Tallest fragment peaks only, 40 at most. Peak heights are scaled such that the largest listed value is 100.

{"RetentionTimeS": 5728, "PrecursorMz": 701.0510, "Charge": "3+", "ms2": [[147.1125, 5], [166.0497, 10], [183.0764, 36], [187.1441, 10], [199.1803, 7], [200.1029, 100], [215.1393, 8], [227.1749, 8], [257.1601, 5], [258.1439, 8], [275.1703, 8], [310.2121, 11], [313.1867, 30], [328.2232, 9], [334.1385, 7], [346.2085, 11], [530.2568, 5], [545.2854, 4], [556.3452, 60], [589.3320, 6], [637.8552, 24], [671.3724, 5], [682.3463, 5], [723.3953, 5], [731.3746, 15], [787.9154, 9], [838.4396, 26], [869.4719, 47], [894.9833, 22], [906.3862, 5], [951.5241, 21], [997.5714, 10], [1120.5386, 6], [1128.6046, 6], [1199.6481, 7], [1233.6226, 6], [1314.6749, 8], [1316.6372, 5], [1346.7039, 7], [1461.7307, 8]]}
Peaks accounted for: {"147.1125": "y1", "183.0764": "b2-NH3", "187.1441": "int LT-CO", "199.1803": "int LL-CO", "200.1029": "b2", "215.1393": "int LT", "227.1749": "int LL", "257.1601": "y2-H2O", "258.1439": "y2-NH3", "275.1703": "y2", "310.2121": "int LLT-H2O", "313.1867": "b3", "328.2232": "int LLT", "334.1385": "int FDA", "346.2085": "y3", "556.3452": "y5", "671.3724": "y6", "731.3746": "y13++", "787.9154": "y14++", "838.4396": "y15++", "869.4719": "y8", "894.9833": "y16++", "951.5241": "y17++", "997.5714": "y9", "1128.6046": "y10", "1199.6481": "y11", "1314.6749": "y12", "1461.7307": "y13"}
ID: AQLLTIFDAMKPTDPLAQK
Est. probability: 0.99
Calculated mass: 2100.1289 Da | Precursor mass error: +1.1 ppm | Bonds covered: 15 of 18 | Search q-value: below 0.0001 | Protein match: Thioredoxin domain (Pden_2371, A1B4L7) | Position in protein: 274-292 | Taxon: Paracoccus denitrificans | Neutral mass: 2100.131 Da | Residues whose order the peaks leave open: A1-Q2, P12-T13, P15-L16

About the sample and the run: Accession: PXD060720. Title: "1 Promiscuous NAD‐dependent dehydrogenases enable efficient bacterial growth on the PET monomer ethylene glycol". The sample was prepared from Paracoccus denitrificans SD1. The sample: material: cells. The proteins had been digested by trypsin. Acquisition details: instrument Orbitrap Exploris 480, fragmentation HCD.